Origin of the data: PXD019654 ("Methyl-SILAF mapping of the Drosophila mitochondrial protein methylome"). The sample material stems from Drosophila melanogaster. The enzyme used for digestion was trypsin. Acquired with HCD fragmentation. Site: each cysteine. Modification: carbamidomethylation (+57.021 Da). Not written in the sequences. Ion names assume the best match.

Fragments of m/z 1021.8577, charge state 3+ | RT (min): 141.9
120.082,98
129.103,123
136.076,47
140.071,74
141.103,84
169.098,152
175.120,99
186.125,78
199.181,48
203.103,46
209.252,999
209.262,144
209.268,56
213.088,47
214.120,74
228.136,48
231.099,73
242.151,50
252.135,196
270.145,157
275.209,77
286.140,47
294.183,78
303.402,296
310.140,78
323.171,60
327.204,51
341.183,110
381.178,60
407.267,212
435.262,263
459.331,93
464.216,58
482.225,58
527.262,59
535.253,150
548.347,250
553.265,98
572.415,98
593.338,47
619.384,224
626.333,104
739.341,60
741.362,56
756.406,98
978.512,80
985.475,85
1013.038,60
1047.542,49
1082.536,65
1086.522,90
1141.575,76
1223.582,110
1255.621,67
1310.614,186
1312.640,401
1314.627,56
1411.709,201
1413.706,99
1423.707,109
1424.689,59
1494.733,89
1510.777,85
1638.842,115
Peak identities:
- b_13, 1312.640
- y_12, 1411.709
- TPA-H2O internal, 252.135
- TPA internal, 270.145
- y_1-H2O, 129.103
- y_15, 1638.842
- PATA internal, 341.183
- PATAWV internal, 626.333
- y_5, 572.415
- b_6-H2O, 553.265
- y_4, 459.331
- y_13, 1510.777
- y_8, 978.512
- b_3-H2O, 310.140
- y_2, 275.209
- b_11, 1141.575
- b_2, 231.099
- y_10, 1255.621
- b_7-H2O, 739.341
- b_4-H2O, 381.178
- PATAW internal, 527.262
- b_5-H2O, 482.225
- GAVV internal, 327.204
- LGA internal, 242.151
- GLG internal, 228.136
- DGL internal, 286.140
- imm(Y), 136.076
- b_2-H2O, 213.088
- a_2, 203.103
Top candidate: ETPATAWVDGLNGLGAVVGNYCMDLAIKK - 0.90
PTMs: only the fixed ones
Molecular formula: C135H215N35O42S2
Error: +10.0 ppm
Cleavages seen: 11 of 28
Neutral mass: 3062.551 Da
Order not fixed by the main ion series: E1-T2, P3-L11, N12-G13, G15-A16, V18-G19, N20-Y21, C22-D24, A26-I27